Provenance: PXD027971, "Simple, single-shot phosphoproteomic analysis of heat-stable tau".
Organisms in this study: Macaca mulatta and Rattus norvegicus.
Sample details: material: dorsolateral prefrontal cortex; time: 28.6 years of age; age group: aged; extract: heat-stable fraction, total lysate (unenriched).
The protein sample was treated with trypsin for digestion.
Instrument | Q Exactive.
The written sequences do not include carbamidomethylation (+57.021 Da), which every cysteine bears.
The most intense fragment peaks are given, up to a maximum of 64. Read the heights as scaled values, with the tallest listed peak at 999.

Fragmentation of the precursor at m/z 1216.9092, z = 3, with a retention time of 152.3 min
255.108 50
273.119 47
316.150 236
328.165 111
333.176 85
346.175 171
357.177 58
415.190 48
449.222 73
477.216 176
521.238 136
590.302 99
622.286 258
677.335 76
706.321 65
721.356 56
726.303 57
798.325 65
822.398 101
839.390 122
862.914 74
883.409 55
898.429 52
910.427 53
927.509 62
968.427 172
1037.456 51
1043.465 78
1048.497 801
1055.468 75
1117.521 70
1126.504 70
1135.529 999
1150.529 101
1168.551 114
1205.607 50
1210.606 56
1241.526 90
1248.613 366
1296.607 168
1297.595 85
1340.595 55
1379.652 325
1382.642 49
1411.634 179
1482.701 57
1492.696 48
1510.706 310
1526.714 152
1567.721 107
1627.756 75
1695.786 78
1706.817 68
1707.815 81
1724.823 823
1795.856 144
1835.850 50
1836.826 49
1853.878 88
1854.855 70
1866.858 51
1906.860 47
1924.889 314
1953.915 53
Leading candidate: GISEDSHLESLQDVGQSAAPTFMISPETVTGMGEK
Probability correct: 99%
Alternatives: -
Precursor mass error: +2.4 ppm | Intensity explained: 88% | Bond coverage: 23 of 34 | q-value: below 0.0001 | Residues whose order the peaks leave open: G1-H7, S17-A18, P26-E27, G31-M32, G33-K35
Annotation: 255.108 is internal-GQS-H2O, 273.119 is internal-GQS, 316.150 is y3-NH3, 328.165 is internal-PTF-H2O, 333.176 is y3, 346.175 is internal-PTF, 357.177 is internal-LQD, 477.216 is internal-PTFM, 521.238 is y5, 590.302 is internal-PTFMI, 622.286 is y6, 677.335 is internal-PTFMIS, 706.321 is b13(2+), 721.356 is y7, 726.303 is b7, 822.398 is y8, 839.390 is b8, 862.914 is y16(2+), 898.429 is y17(2+), 968.427 is b9, 1037.456 is b10-H2O, 1048.497 is y10, 1055.468 is b10, 1117.521 is y11-H2O, 1135.529 is y11, 1150.529 is b11-H2O, 1168.551 is b11, 1248.613 is y12, 1296.607 is b12, 1379.652 is y13, 1411.634 is b13, 1482.701 is a14, 1492.696 is b14-H2O, 1510.706 is b14, 1526.714 is y14, 1567.721 is b15, 1627.756 is y15, 1695.786 is b16, 1706.817 is y16-H2O, 1707.815 is y16-H2O iso1, 1724.823 is y16, 1795.856 is y17, 1835.850 is b18-H2O, 1836.826 is b18-NH3, 1906.860 is b19-H2O, 1924.889 is b19, 1953.915 is y19